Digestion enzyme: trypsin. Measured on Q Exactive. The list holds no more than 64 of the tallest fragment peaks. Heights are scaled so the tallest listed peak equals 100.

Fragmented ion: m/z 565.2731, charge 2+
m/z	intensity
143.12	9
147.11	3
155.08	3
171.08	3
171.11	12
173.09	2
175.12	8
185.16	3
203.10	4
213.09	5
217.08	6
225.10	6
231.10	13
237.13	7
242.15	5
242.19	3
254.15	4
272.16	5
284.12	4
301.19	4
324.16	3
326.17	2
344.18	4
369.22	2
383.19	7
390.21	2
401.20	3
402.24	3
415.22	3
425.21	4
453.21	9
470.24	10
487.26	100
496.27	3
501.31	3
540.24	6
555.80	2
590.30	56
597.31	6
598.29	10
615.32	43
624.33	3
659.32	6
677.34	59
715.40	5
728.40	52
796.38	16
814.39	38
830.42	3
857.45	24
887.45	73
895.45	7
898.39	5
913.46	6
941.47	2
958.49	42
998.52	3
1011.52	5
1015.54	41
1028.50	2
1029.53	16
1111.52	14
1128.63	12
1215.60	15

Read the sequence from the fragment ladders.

From precursor m/z 565.2731 and charge 2+, the neutral mass comes to 1128.532 Da.

y ions: C-terminus first, starting mass water plus a proton (19.018):
y1 175.12: +156.10 = R
y? 590.30: +415.18 = a gap (residues unknown)
y? 677.34: +87.04 = S
y? 814.39: +137.05 = H
y? 913.46: +99.07 = V
y? 1028.50: +115.04 = D
End of the y ladder to MH+: 101.04 = T

Starting from a proton (1.007), the b series reads from the N-terminus:
b2 217.08: +216.07 = tentatively D + T, or E + S, order unknown
b4 453.21: +236.13 = tentatively H + V, order unknown
b5 540.24: +87.03 = S

Result: TDVHS[415.18 Da]R, incomplete where a mass is shown.

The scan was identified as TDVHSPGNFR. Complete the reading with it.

- PGNF: calculated 415.186, observed 415.18
Its calculated mass is 1128.531 Da, and the precursor gives 1128.532.

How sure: 99%
Explained peaks: 175.12 = y1; 590.30 = y5; 677.34 = y6; 814.39 = y7; 913.46 = y8; 1028.50 = y9; 217.08 = b2; 453.21 = b4; 540.24 = b5; 659.32 = y6-H2O; 796.38 = y7-H2O; 895.45 = y8-H2O; 425.21 = a4; 324.16 = VHS internal